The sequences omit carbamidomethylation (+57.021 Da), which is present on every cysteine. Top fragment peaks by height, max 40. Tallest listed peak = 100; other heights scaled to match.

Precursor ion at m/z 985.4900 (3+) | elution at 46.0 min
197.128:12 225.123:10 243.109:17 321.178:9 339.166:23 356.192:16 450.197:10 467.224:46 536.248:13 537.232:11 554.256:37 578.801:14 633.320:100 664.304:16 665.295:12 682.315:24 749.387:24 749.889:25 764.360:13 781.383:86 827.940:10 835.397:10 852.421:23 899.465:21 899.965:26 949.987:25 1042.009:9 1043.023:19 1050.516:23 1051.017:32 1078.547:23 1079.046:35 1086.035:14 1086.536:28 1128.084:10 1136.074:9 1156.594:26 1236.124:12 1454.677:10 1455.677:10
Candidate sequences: {"QLNQSQ(deam)VAWTGSRPPFPGQQIPSQSSK": "fair", "QLNQSQVAWTGSRPPFPGQQIPSQSSK via the M+1 peak": "speculative"}
Protein: Aryl hydrocarbon receptor nuclear translocator 2 (ARNT2, Q9HBZ2)
Annotated peaks for the leading candidate:
225.123  y4²⁺
243.109  NQ internal
321.178  y3
339.166  b3-NH3
356.192  b3
467.224  b4-NH3
554.256  b5-NH3
578.801  y11²⁺
633.320  y6
682.315  b6-H2O
749.387  y14²⁺
749.889  y14²⁺ iso1
781.383  b7-H2O
852.421  b8-H2O
899.465  y17²⁺
899.965  y17²⁺ iso1
949.987  y18²⁺
1043.023  y19²⁺
1078.547  y20²⁺
1079.046  y20²⁺ iso1
1128.084  y21²⁺
1156.594  y11
1236.124  y23²⁺

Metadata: The sample under study is from Homo sapiens. Proteolysis: trypsin. Method used for fragmentation: HCD.